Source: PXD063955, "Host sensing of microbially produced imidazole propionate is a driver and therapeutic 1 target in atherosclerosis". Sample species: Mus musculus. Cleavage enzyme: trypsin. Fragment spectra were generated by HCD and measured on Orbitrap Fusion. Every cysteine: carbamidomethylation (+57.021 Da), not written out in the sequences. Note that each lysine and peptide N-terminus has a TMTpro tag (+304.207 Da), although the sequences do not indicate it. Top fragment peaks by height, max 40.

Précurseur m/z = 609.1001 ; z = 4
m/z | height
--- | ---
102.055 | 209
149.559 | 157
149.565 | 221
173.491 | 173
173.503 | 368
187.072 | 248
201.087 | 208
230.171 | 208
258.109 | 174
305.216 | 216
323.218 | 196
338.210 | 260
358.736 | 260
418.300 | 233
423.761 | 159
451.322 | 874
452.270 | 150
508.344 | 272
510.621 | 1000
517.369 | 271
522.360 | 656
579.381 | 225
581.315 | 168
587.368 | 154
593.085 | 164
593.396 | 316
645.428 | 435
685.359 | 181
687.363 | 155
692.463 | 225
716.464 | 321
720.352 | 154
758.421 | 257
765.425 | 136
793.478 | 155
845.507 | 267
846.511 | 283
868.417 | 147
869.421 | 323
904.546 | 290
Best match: RVDFCKDPDAIGK (confidence 90%)
Molecular formula: C89[13C]21H180N22[15N]6O30S
Monoisotopic mass: 2432.3668 Da
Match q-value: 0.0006
Organism: Mus musculus
Stretches of unproven order: R1-D3, F4-D7, P8-D9, A10-I11
Annotated peaks:
- y1, 451.32
- y2, 508.34
- y4, 692.46
- y6, 904.55
- b3 2+, 338.21
- b7 2+, 765.43
- b7 3+, 510.62
- b9 3+, 581.32
- whole tag, 305.22